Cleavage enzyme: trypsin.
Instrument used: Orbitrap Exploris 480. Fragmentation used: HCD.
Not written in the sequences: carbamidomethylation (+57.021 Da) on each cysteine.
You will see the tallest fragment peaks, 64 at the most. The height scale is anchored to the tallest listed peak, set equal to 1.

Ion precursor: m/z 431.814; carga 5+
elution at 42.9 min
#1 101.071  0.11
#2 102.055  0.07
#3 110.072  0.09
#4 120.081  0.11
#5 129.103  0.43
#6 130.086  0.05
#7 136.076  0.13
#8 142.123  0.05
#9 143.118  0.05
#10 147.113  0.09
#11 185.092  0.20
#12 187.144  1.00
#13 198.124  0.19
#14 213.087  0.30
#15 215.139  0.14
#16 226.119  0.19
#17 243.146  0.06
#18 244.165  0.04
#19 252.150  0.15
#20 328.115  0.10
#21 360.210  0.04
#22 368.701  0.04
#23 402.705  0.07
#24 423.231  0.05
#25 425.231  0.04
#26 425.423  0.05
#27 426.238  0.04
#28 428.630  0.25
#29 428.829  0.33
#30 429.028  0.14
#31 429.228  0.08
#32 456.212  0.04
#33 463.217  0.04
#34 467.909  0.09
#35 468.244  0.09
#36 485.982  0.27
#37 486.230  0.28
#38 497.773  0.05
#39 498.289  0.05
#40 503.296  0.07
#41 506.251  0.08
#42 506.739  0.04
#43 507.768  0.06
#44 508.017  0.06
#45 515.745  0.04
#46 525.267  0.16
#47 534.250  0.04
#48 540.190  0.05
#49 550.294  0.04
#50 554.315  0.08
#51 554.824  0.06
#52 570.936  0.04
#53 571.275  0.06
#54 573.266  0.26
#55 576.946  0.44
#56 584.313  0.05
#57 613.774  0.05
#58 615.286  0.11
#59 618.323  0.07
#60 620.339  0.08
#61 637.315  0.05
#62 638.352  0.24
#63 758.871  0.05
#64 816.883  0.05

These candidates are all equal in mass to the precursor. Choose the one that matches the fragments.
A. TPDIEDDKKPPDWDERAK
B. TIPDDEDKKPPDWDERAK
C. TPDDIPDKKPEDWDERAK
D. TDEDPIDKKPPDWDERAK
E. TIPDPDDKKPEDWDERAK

TIPDPDDKKPEDWDERAK, option E. Ion types: b and y; matched: 6 for A, 8 for B, 10 for C, 5 for D and 13 for E.

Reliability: 0.99
Peak assignments:
mz,ion
147.113,y1
503.296,y4
252.150,y4^2+
618.323,y5
402.705,y6^2+
573.266,y9^2+
637.315,y10^2+
467.909,y11^3+
758.871,y12^2+
506.251,y12^3+
576.946,y14^3+
615.286,y15^3+
215.139,b2
129.103,y1-H2O
130.086,y1-NH3
243.146,y4-H2O^2+
187.144,a2
328.115,int. DPD
456.212,int. PDDK
102.055,Imm-E
468.244,y11^3+ isotope